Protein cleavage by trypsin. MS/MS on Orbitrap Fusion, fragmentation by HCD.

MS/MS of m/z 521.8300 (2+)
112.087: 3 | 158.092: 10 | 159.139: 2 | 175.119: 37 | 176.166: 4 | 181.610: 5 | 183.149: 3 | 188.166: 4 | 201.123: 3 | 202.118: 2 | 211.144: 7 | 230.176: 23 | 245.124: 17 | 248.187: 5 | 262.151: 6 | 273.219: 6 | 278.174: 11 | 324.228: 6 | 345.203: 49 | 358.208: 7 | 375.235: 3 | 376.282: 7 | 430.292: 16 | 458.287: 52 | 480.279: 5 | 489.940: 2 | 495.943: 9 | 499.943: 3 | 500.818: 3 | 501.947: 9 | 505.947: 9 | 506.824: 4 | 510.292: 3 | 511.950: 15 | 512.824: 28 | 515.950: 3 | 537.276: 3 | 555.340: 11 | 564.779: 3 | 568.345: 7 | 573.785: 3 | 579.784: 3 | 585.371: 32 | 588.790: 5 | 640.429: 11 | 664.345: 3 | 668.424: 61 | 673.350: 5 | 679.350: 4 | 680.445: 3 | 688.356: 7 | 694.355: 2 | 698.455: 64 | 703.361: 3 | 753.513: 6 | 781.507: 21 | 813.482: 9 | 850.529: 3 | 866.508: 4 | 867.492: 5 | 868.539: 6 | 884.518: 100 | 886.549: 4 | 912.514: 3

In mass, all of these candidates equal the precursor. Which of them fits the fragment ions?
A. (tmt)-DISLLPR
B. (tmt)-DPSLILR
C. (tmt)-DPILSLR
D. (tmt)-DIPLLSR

Option D.

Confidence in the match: 98%
Peaks accounted for:
- Imm-R-NH3, 112.087
- y1-NH3, 158.092
- y1, 175.119
- int. IP-CO, 183.149
- int. LS, 201.123
- int. IP, 211.144
- y2-NH3, 245.124
- y2, 262.151
- int. IPL, 324.228
- b1, 345.203
- y3-NH3, 358.208
- y3, 375.235
- a2, 430.292
- b2, 458.287
- prec-H2O²⁺, 512.824
- b3, 555.340
- y5-NH3, 568.345
- y5, 585.371
- a4, 640.429
- b4, 668.424
- y6-H2O, 680.445
- y6, 698.455
- a5, 753.513
- b5, 781.507
- b6-H2O, 850.529
- b6, 868.539